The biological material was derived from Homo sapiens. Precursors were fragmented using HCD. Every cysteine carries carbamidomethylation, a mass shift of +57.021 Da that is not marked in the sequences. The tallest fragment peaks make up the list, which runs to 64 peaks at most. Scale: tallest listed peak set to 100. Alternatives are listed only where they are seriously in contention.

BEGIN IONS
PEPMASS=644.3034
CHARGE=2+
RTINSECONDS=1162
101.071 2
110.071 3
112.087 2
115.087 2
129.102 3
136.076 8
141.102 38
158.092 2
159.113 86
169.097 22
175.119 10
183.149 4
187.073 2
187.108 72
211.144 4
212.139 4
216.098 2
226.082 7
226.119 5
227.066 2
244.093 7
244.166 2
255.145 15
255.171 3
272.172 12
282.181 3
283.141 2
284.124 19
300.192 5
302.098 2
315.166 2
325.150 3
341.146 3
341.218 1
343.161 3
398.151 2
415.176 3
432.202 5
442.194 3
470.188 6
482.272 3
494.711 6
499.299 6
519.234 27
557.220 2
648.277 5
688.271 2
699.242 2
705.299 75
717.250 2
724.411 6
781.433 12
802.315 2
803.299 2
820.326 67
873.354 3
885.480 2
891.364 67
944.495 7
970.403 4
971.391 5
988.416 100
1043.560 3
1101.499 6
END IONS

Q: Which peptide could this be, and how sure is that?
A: SVLPADGESCPR (firm, 99%)

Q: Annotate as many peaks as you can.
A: 112.087 [Imm-R-NH3], 158.092 [y1-NH3], 159.113 [a2], 169.097 [b2-H2O], 175.119 [y1], 183.149 [internal LP-CO], 187.073 [internal AD], 187.108 [b2], 211.144 [internal LP], 244.093 [internal ADG], 255.145 [y2-NH3], 272.172 [y2], 282.181 [b3-H2O], 284.124 [internal PAD], 300.192 [b3], 302.098 [internal DGE], 341.146 [internal PADG], 415.176 [y3-NH3], 432.202 [y3], 470.188 [internal PADGE], 494.711 [y9 2+], 519.234 [y4], 557.220 [internal PADGES], 648.277 [y5], 688.271 [y6-NH3], 705.299 [y6], 802.315 [y7-H2O], 803.299 [y7-NH3], 820.326 [y7], 873.354 [y8-H2O], 891.364 [y8], 970.403 [y9-H2O], 971.391 [y9-NH3], 988.416 [y9], 1101.499 [y10]